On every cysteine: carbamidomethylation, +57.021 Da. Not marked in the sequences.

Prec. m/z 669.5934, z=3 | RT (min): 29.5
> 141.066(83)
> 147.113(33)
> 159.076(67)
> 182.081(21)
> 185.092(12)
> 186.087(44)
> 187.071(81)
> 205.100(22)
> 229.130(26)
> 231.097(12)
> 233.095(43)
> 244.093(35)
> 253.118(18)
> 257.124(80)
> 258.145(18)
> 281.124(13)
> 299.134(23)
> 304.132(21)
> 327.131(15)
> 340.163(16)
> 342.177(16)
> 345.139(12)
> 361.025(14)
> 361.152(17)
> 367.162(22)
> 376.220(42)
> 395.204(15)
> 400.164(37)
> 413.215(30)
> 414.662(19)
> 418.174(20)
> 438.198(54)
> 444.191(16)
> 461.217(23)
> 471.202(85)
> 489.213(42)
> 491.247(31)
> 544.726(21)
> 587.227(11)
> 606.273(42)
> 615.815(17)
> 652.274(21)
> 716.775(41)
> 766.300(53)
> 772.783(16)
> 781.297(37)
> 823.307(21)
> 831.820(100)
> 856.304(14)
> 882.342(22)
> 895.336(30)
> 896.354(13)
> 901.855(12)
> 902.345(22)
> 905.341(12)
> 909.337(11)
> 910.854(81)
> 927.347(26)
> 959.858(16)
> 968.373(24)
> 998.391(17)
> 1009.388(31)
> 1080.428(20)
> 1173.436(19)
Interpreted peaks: no assignments
Possible peptides: none found

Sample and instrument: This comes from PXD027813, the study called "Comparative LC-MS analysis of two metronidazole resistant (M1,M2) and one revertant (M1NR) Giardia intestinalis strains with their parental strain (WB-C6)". The analysed material came from Giardia lamblia ATCC 50803. Enzymatic digestion was performed using trypsin. Instrument and fragmentation method: Q Exactive Plus, HCD.